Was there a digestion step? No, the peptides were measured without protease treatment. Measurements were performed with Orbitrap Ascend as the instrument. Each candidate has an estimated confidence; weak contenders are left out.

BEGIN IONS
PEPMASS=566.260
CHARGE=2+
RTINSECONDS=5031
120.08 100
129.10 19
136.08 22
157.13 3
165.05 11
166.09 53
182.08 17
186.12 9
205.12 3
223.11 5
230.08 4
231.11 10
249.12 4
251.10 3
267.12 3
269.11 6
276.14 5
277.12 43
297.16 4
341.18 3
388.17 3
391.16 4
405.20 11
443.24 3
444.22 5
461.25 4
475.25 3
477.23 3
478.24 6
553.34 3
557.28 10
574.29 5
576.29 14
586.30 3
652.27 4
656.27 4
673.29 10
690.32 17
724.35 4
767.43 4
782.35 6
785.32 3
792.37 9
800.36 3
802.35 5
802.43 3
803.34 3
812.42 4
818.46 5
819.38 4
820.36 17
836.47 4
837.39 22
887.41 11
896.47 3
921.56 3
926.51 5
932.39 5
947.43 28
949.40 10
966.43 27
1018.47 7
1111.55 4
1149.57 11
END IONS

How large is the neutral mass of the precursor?
The value is 1130.505 Da, the product of (m/z − 1.00728) and 2.

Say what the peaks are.
* 120.08 = imm. F
* 166.09 = y1
* 277.12 = y2-H2O
* 966.43 = b8
* 837.39 = b7
* 820.36 = b7-NH3
* 690.32 = b6
* 949.40 = b8-NH3
* 673.29 = b6-NH3
* 186.12 = b2
* 444.22 = b4-NH3
* 276.14 = int FQ
* 391.16 = int FQD
* 230.08 = int DN
* 461.25 = b4
* 819.38 = b7-H2O
* 443.24 = b4-H2O

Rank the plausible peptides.
GKFQDNFEF
Match probability: 99%